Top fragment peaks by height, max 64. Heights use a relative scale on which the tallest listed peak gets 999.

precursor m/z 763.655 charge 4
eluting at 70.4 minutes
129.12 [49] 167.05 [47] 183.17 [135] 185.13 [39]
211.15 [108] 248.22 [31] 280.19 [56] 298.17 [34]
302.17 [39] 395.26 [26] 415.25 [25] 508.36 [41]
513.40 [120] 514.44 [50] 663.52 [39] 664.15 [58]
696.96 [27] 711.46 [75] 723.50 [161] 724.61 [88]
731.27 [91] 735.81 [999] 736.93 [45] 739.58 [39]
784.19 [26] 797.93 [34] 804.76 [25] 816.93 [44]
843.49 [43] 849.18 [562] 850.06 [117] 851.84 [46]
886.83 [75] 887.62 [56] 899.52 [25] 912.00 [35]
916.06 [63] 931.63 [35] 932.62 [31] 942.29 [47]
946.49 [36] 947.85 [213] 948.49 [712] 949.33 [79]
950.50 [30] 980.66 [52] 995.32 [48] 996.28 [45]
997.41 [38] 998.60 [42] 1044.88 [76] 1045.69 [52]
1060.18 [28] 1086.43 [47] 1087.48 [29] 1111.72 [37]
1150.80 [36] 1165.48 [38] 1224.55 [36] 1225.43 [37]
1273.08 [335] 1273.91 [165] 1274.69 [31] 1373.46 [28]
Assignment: LPPSLPFEGSTHYRDEFQVKPLPPATK
Match confidence: 98%
Modifications: none; Formula: C142H215N35O40; Calculated monoisotopic mass: 3050.5866 Da; Share of listed intensity explained: 51%; Cleavages seen: 8 of 26
Peaks accounted for:
129.12 [49][y1-H2O] 167.05 [47][?] 183.17 [135][a2] 185.13 [39][?]
211.15 [108][b2] 248.22 [31][y2] 280.19 [56][a3] 298.17 [34][?]
302.17 [39][y3-NH3] 395.26 [26][b4] 415.25 [25][?] 508.36 [41][b5]
513.40 [120][y5] 514.44 [50][y5 isotope] 663.52 [39][?] 664.15 [58][?]
696.96 [27][?] 711.46 [75][?] 723.50 [161][y7] 724.61 [88][y7 isotope]
731.27 [91][?] 735.81 [999][y13++] 736.93 [45][?] 739.58 [39][?]
784.19 [26][?] 797.93 [34][?] 804.76 [25][?] 816.93 [44][?]
843.49 [43][?] 849.18 [562][y22+++ or b15++] 850.06 [117][?] 851.84 [46][?]
886.83 [75][?] 887.62 [56][?] 899.52 [25][?] 912.00 [35][?]
916.06 [63][?] 931.63 [35][?] 932.62 [31][?] 942.29 [47][?]
946.49 [36][?] 947.85 [213][y25+++] 948.49 [712][?] 949.33 [79][?]
950.50 [30][?] 980.66 [52][?] 995.32 [48][?] 996.28 [45][?]
997.41 [38][?] 998.60 [42][?] 1044.88 [76][?] 1045.69 [52][?]
1060.18 [28][?] 1086.43 [47][?] 1087.48 [29][?] 1111.72 [37][?]
1150.80 [36][y20++] 1165.48 [38][?] 1224.55 [36][?] 1225.43 [37][?]
1273.08 [335][y22++] 1273.91 [165][?] 1274.69 [31][?] 1373.46 [28][?]

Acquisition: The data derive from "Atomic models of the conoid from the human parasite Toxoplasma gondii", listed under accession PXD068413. Species sampled: Toxoplasma gondii. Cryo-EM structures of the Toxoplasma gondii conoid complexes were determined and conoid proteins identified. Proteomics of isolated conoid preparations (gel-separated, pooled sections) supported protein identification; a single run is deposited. The digesting enzyme was trypsin. The measurements were made on Orbitrap Eclipse. Fragment masses are of low resolution, good to about 0.5 m/z.